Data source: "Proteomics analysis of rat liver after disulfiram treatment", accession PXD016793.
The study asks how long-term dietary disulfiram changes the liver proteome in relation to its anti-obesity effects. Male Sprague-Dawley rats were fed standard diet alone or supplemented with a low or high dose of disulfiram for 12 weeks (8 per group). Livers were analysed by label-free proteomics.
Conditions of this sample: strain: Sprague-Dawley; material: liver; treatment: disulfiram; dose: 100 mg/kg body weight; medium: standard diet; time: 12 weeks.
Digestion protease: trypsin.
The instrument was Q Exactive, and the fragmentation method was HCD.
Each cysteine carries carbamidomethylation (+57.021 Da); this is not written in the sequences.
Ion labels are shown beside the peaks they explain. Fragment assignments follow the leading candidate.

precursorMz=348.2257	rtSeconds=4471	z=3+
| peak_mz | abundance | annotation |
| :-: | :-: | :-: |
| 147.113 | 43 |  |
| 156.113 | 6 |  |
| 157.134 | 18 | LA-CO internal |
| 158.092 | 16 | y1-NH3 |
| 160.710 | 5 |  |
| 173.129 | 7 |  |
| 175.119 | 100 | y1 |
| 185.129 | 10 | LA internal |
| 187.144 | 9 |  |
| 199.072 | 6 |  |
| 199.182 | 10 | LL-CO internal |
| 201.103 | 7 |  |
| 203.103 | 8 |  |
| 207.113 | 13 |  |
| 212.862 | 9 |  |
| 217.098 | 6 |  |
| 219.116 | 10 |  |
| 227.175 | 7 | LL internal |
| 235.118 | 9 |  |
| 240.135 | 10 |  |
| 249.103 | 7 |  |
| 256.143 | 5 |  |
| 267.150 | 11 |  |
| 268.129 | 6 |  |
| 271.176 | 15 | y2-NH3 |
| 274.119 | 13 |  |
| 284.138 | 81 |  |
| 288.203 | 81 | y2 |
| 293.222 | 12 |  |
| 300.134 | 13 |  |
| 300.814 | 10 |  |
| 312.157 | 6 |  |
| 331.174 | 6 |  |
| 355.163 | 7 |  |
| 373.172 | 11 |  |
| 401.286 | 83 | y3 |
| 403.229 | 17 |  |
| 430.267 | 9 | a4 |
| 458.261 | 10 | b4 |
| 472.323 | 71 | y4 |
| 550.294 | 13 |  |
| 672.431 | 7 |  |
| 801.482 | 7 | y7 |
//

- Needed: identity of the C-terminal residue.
  The residue is arginine (R).

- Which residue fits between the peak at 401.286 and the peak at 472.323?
  Observed difference: 71.037. Matching residue: alanine (A). Residue mass: 71.037.

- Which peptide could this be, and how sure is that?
  IKESLALLR (99%)

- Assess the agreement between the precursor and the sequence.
  Error in ppm: +0.6 (calculated m/z 348.2255).

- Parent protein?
  ubiquitinyl hydrolase 1 (Otulin, B0BMY6), residues 189 to 197.